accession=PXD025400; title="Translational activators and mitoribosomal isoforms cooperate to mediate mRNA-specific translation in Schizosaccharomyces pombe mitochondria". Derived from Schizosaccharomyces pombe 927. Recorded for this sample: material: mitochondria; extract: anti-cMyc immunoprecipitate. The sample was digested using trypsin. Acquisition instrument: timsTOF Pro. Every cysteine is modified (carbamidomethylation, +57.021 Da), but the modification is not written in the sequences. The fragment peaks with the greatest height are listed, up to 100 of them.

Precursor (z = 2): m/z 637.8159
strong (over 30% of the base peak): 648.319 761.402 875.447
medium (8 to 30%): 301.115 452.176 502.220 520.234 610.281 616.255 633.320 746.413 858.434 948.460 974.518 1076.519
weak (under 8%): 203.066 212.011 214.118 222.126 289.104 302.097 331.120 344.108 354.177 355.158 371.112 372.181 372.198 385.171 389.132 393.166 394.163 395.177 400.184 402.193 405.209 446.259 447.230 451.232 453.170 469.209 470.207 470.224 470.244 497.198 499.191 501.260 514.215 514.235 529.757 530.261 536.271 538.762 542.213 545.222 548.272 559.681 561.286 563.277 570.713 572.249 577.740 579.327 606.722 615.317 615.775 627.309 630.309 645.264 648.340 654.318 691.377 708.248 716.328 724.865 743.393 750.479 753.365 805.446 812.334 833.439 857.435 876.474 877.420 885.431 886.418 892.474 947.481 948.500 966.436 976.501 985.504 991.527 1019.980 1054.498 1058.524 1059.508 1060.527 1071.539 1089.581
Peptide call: DANVNISDDAIK, probability 99%
Theoretical neutral mass: 1273.6150 Da; Share of listed intensity explained: 50%; Neutral mass: 1273.617 Da
Peak labels: {"SD internal": 203.07, "NV internal": 214.12, "b3+": 301.12, "DDA internal": 302.10, "y7-H2O++": 372.20, "SDDA internal": 389.13, "b4+": 400.18, "y4+": 446.26, "b5-NH3+": 497.20, "b5+": 514.24, "y10-NH3++": 536.27, "y5+": 561.29, "b6-NH3+": 610.28, "b6+": 627.31, "y6-H2O+": 630.31, "y6+": 648.32, "y7-H2O+": 743.39, "y7+": 761.40, "b8-NH3+": 812.33, "y8-H2O+": 857.44, "y8-NH3+": 858.43, "y8+": 875.45, "y9+": 974.52, "y10-NH3+": 1071.54}
Likely co-fragmented peptide: SLQNSIIDTER, 2+, precursor 638.33. Ions: y3+ 405.21, y4+ 520.23, y5+ 633.32, y7+ 833.44, y8+ 947.48